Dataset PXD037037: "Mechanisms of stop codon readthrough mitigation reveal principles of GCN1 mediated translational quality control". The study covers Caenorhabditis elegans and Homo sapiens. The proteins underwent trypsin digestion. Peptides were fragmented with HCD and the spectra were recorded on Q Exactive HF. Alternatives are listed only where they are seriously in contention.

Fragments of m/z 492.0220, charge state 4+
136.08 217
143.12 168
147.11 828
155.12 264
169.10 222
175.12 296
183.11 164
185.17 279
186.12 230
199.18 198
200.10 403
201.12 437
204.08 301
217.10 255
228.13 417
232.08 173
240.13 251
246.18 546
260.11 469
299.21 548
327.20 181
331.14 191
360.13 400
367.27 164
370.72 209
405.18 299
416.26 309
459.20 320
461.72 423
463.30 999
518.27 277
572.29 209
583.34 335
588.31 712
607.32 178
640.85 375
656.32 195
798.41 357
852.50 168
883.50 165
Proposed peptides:
1. VC(cam)AQLIDGAK(cam)NEHLIVK, medium
Neutral mass: 1964.059 Da
Explained peaks: 147.11: y1, 246.18: y2, 260.11: b2, 331.14: b3, 360.13: internal-C(cam)AQ, 459.20: b4, 463.30: internal-HLIV, 572.29: b5, 583.34: y10^2+, 640.85: y11^2+, 852.50: y7